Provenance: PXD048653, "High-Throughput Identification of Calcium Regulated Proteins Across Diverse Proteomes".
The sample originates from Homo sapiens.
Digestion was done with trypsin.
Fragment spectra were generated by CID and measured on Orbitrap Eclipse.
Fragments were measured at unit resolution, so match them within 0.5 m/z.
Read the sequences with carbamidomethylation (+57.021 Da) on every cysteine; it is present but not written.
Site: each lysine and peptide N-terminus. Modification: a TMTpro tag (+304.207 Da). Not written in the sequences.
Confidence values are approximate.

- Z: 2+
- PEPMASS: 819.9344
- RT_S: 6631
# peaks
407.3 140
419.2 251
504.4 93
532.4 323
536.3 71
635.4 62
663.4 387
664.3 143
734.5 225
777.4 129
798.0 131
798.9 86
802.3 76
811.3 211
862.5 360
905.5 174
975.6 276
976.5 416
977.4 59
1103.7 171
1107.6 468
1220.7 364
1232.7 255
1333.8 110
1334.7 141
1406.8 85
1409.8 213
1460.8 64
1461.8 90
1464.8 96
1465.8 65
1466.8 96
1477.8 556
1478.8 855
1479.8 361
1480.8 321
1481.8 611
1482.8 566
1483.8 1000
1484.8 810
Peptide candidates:
* NLMAQLQETMR | high, 99%
Modifications: only the fixed ones | Molecular formula: C62[13C]7H120N18[15N]2O21S2 | Bond coverage: 10 of 10 | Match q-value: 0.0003 | Organism: Homo sapiens | Residues the ladder does not order: none
Peak identities:
m/z 407.3: y3
m/z 419.2: b1
m/z 504.4: a2
m/z 532.4: b2
m/z 536.3: y4
m/z 635.4: a3
m/z 663.4: b3
m/z 664.3: y5
m/z 734.5: b4
m/z 777.4: y6
m/z 811.3: prec-H2O²⁺
m/z 862.5: b5
m/z 905.5: y7
m/z 975.6: b6
m/z 976.5: y8
m/z 977.4: y8 M+1
m/z 1103.7: b7
m/z 1107.6: y9
m/z 1220.7: y10
m/z 1232.7: b8
m/z 1333.8: b9
m/z 1464.8: b10
m/z 1465.8: b10 M+1